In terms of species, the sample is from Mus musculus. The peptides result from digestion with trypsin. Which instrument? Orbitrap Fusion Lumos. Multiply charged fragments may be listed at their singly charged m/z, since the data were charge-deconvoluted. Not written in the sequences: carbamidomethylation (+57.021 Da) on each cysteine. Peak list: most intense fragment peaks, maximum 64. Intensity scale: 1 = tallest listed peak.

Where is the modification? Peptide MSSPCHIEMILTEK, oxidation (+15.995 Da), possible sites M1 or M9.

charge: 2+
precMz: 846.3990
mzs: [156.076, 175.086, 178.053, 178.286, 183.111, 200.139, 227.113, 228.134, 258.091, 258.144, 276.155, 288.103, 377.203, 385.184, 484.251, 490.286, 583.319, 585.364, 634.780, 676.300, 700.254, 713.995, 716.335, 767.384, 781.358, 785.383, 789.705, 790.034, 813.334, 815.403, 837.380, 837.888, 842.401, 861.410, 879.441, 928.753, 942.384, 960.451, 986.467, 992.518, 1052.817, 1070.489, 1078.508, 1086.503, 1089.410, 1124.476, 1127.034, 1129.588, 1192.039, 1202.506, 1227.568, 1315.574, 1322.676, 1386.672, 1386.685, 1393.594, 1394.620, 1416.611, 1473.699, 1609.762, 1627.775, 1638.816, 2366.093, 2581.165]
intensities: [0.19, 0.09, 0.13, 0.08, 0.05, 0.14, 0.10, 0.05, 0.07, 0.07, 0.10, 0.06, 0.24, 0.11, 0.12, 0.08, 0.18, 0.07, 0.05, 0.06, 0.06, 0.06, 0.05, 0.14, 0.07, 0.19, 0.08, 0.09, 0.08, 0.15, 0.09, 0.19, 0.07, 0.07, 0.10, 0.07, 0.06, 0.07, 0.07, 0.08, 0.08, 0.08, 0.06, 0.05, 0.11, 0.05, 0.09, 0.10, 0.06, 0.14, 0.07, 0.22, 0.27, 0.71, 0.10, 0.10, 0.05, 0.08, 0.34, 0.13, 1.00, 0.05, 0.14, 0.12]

The modification resides on M9; written in full, MSSPCHIEM[Oxidation]ILTEK. Compatible with y9+ at 1129.588, y11+ at 1386.672 and y12+ at 1473.699: M9. Not compatible: M1.

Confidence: very likely
Fragment assignments:
276.16,y2+
377.20,y3+
490.29,y4+
879.44,y7+
992.52,y8+
1129.59,y9+
1386.67,y11+
1473.70,y12+
700.25,b6+
813.33,b7+
942.38,b8+
1089.41,b9+
1202.51,b10+
1315.57,b11+
1416.61,b12+
258.14,y2-H2O+
585.36,y5-H2O+
1322.68,y11-CH4SO+
288.10,b3-H2O+
837.38,p-H2O++
837.89,p-NH3++